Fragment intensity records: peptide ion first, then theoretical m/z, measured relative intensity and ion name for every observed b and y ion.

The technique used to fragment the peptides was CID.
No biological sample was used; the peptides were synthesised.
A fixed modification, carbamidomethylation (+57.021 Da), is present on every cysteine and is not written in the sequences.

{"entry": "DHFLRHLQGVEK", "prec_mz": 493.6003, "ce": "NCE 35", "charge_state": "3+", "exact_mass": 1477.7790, "peak_list": [[147.113, 5, "y(1)"], [253.093, 47, "b(2)"], [276.155, 2, "y(2)"], [335.177, 7, "b(5)^2"], [337.198, 2, "y(6)^2"], [400.162, 21, "b(3)"], [403.706, 7, "b(6)^2"], [405.727, 7, "y(7)^2"], [432.245, 9, "y(4)"], [460.248, 7, "b(7)^2"], [483.778, 21, "y(8)^2"], [524.278, 9, "b(8)^2"], [540.320, 33, "y(9)^2"], [552.789, 16, "b(9)^2"], [560.304, 7, "y(5)"], [602.323, 30, "b(10)^2"], [613.854, 100, "y(10)^2"], [666.844, 77, "b(11)^2"], [669.347, 5, "b(5)"], [673.388, 7, "y(6)"], [806.406, 5, "b(6)"], [810.447, 5, "y(7)"]]}

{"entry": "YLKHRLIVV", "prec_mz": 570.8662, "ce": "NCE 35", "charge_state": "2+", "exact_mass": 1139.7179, "peak_list": [[217.155, 3, "y(2)"], [277.155, 5, "b(2)"], [330.239, 14, "y(3)"], [368.745, 3, "y(6)^2"], [405.250, 2, "b(3)"], [406.250, 3, "b(6)^2"], [432.793, 23, "y(7)^2"], [443.323, 2, "y(4)"], [462.793, 51, "b(7)^2"], [489.335, 6, "y(8)^2"], [512.327, 100, "b(8)^2"], [542.309, 1, "b(4)"], [599.424, 8, "y(5)"], [698.410, 2, "b(5)"], [736.483, 39, "y(6)"], [811.494, 2, "b(6)"], [864.578, 10, "y(7)"], [924.578, 7, "b(7)"]]}

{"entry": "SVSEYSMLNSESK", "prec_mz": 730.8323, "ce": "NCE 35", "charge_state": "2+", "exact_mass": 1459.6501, "peak_list": [[234.145, 9, "y(2)"], [274.140, 6, "b(3)"], [363.187, 6, "y(3)"], [403.182, 12, "b(4)"], [450.219, 33, "y(4)"], [529.745, 15, "y(9)^2"], [564.262, 61, "y(5)"], [566.246, 21, "b(5)"], [637.782, 73, "y(11)^2"], [653.278, 15, "b(6)"], [677.346, 55, "y(6)"], [687.316, 6, "y(12)^2"], [784.318, 12, "b(7)"], [808.387, 36, "y(7)"], [895.419, 100, "y(8)"], [897.402, 18, "b(8)"], [1011.445, 15, "b(9)"], [1058.482, 64, "y(9)"], [1098.477, 9, "b(10)"], [1187.525, 21, "y(10)"], [1227.520, 15, "b(11)"], [1274.557, 70, "y(11)"], [1314.552, 12, "b(12)"]]}